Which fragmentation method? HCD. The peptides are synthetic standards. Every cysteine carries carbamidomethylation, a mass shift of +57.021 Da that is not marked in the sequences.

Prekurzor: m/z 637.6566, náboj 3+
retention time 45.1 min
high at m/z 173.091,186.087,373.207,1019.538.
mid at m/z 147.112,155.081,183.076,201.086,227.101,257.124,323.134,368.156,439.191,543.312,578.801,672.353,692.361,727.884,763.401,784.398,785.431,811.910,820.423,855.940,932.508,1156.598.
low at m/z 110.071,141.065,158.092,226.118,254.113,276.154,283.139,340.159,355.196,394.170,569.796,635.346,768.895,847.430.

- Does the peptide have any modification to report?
  Nope.

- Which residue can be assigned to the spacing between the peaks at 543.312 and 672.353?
  A residue mass of 129.043, that of glutamate (E), matches the observed gap of 129.041.

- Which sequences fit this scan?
  EAANAANIHSFIEGLPEK - confident

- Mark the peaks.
  147.112 = y1; 276.154 = y2; 373.207 = y3; 543.312 = y5; 672.353 = y6; 785.431 = y7; 932.508 = y8; 1019.538 = y9; 1156.598 = y10; 578.801 = y10(2+); 635.346 = y11(2+); 692.361 = y12(2+); 727.884 = y13(2+); 763.401 = y14(2+); 820.423 = y15(2+); 855.940 = y16(2+); 201.086 = b2; 355.196 = y3-H2O; 569.796 = y10-H2O(2+); 811.910 = y15-NH3(2+); 847.430 = y16-NH3(2+); 183.076 = b2-H2O; 254.113 = b3-H2O; 368.156 = b4-H2O; 439.191 = b5-H2O; 173.091 = a2; 158.092 = int(AN-CO); 186.087 = int(AN); 227.101 = int(PE); 257.124 = int(AAN); 110.071 = immonium H

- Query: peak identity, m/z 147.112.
  The m/z 147.112 peak is y1, meaning the last residue (K), charge 1+.

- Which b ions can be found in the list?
  b2.